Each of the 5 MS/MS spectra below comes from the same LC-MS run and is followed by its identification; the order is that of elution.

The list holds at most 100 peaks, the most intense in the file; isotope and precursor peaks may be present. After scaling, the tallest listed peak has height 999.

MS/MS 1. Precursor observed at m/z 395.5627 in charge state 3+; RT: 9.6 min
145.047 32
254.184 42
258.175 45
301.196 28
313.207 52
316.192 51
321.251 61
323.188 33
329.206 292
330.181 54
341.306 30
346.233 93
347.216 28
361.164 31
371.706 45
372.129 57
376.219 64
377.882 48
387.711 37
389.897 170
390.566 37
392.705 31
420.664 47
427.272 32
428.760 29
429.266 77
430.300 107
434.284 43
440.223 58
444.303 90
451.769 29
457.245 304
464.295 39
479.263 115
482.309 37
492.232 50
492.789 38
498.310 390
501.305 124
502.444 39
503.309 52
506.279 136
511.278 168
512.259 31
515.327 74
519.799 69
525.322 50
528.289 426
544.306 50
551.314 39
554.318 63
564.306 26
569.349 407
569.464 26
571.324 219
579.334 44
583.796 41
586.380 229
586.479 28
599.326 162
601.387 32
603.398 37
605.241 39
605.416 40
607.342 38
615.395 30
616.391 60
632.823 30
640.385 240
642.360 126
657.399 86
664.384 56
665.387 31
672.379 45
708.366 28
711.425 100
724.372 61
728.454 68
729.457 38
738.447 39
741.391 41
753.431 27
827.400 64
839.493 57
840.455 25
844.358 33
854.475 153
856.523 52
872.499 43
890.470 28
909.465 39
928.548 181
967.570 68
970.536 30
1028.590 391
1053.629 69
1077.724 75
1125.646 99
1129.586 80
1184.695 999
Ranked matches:
1) RTAQAAAALRR: 0.90
Peak annotations: 258.175 [y4++], 301.196 [a3], 313.207 [y2-H2O], 329.206 [y6++], 389.897 [parent-NH3+++], 427.272 [y3-NH3], 428.760 [y8++], 440.223 [b4-NH3], 444.303 [y3], 457.245 [b4], 498.310 [y4-NH3], 506.279 [y10-NH3++], 528.289 [b5], 569.349 [y5-NH3], 586.380 [y5], 599.326 [b6], 640.385 [y6-NH3], 711.425 [y7-NH3], 724.372 [b8-NH3], 728.454 [y7], 729.457 [y7 isotope], 741.391 [b8], 839.493 [y8-NH3], 854.475 [b9], 856.523 [y8], 1028.590 [y10], 1184.695 [parent]

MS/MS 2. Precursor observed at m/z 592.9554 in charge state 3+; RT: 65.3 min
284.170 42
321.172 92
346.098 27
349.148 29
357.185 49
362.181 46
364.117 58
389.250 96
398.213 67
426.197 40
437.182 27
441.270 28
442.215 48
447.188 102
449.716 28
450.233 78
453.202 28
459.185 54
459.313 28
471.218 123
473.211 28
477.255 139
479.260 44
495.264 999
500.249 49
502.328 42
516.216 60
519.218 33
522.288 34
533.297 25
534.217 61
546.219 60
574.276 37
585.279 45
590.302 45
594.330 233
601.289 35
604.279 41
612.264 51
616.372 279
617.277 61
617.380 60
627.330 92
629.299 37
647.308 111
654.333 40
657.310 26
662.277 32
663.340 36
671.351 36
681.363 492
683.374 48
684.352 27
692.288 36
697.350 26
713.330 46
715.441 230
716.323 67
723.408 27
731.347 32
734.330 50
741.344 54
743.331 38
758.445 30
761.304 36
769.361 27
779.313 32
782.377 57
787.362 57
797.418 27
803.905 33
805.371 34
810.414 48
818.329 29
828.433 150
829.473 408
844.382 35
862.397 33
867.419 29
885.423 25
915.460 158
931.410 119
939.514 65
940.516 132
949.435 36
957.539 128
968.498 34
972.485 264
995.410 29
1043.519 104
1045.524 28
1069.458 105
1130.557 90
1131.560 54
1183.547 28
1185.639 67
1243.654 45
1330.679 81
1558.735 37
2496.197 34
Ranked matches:
1) GLM(ox)ESISAGSFSVPGGHK: 0.99
Peak annotations: 284.170 [y2], 364.117 [internal M(ox)ES], 398.213 [y4], 447.188 [b4], 449.716 [y9-NH3++], 495.264 [y5], 516.216 [b5-H2O], 534.217 [b5], 629.299 [b6-H2O], 647.308 [b6], 681.363 [y7], 716.323 [b7-H2O], 734.330 [b7], 787.362 [b8-H2O], 805.371 [b8], 810.414 [y8-H2O], 828.433 [y8], 844.382 [b9-H2O], 862.397 [b9], 885.423 [b10-CH4SO], 915.460 [y9], 931.410 [b10-H2O], 949.435 [b10], 972.485 [y10], 1043.519 [y11], 1130.557 [y12], 1131.560 [y12 isotope], 1183.547 [b12], 1243.654 [y13], 1330.679 [y14]
Probable second peptide in the scan: DLQNVNITLR, charge 2, m/z 593.33; its peaks: 389.250 [y3], 471.218 [b4], 616.372 [y5], 715.441 [y6], 957.539 [y8]

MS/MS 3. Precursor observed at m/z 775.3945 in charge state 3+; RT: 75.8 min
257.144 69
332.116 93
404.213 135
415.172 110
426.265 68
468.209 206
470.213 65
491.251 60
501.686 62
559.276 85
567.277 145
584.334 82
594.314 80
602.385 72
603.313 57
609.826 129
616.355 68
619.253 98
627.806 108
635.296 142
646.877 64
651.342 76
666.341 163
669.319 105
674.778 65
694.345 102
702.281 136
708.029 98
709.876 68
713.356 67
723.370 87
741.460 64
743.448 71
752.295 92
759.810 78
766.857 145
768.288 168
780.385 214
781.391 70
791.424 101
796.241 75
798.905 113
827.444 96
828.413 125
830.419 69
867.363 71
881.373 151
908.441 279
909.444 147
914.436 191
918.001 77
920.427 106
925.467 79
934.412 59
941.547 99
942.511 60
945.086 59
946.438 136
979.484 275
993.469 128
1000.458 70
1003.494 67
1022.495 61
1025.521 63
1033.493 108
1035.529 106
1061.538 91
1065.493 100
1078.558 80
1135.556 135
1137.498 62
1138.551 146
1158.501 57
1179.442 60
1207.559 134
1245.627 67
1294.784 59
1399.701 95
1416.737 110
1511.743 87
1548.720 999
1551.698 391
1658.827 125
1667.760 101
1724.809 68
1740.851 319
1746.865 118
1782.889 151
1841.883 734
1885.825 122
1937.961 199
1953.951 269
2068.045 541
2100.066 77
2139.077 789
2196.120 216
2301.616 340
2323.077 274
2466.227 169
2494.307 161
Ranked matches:
1) GQALITFEKEEVAQNVVSM(ox)SK: 0.99
Peak annotations: 404.213 [y4-CH4SO], 426.265 [internal QALI], 468.209 [y4], 567.277 [y5], 584.334 [b6], 666.341 [y6], 780.385 [y7], 781.391 [y7 isotope], 908.441 [y8], 909.444 [y8 isotope], 979.484 [y9], 1025.521 [y18-H2O++], 1061.538 [y10-NH3], 1078.558 [y10], 1399.701 [b13-NH3], 1416.737 [b13], 1658.827 [b15], 1740.851 [y15], 1841.883 [y16], 1937.961 [y17-NH3], 2068.045 [y18], 2139.077 [y19]

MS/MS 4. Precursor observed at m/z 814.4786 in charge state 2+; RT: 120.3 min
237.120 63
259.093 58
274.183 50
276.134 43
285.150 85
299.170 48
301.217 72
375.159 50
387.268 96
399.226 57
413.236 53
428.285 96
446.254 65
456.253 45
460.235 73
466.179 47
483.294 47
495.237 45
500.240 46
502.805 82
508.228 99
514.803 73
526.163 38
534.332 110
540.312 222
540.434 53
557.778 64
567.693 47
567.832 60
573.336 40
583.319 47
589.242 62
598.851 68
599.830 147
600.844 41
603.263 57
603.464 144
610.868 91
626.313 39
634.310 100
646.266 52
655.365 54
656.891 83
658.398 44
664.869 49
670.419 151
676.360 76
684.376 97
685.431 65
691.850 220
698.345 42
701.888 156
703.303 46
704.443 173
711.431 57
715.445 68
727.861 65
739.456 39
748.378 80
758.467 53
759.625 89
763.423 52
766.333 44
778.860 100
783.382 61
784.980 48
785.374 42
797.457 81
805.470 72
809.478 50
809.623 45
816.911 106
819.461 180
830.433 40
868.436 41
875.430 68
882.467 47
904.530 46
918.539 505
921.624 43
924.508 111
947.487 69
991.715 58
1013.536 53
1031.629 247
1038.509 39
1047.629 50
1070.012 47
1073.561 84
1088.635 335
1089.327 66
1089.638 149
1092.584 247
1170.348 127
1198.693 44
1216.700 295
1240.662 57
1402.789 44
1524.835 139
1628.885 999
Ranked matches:
1) LIGQQGLVDGLFLVR: 0.99
Peak annotations: 274.183 [y2], 299.170 [internal IGQ], 387.268 [y3], 534.332 [y4], 540.312 [b5], 704.443 [y6], 805.470 [parent-H2O++], 809.478 [b8], 819.461 [y7], 918.539 [y8], 924.508 [b9], 1031.629 [y9], 1088.635 [y10], 1089.638 [y10 isotope], 1198.693 [y11-H2O], 1216.700 [y11]

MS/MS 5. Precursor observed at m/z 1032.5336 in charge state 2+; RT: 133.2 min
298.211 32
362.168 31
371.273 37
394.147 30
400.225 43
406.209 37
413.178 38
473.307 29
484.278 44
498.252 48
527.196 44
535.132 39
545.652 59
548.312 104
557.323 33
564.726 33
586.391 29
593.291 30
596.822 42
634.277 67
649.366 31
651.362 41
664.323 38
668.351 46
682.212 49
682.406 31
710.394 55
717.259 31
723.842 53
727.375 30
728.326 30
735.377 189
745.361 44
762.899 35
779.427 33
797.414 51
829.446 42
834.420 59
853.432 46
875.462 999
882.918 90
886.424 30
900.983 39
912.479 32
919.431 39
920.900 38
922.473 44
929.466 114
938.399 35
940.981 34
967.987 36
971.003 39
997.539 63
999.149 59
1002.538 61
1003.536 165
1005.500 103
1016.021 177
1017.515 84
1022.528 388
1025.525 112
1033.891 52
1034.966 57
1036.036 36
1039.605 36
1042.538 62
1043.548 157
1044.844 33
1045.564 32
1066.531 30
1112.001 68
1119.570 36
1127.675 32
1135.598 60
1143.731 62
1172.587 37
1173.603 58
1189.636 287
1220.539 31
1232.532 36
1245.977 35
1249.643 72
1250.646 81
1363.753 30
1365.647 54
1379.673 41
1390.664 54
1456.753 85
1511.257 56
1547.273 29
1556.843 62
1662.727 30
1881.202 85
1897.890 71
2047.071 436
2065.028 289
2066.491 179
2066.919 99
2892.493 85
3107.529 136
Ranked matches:
1) ALLWTTENLFPETPYLR: 0.90
Peak annotations: 298.211 [b3], 362.168 [internal TPY], 548.312 [y4], 649.366 [y5], 797.414 [b7-H2O], 875.462 [y7], 929.466 [b8], 1005.500 [y8-NH3], 1022.528 [y8], 1025.525 [b9-NH3], 1042.538 [b9], 1135.598 [y9], 1172.587 [b10-NH3], 1189.636 [b10], 1249.643 [y10], 1250.646 [y10 isotope]

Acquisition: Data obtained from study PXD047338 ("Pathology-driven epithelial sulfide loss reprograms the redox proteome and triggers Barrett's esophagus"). The origin of the sample is Homo sapiens. Recorded for this sample: material: esophageal biopsy. Proteolysis: trypsin. Acquired on timsTOF Pro 2.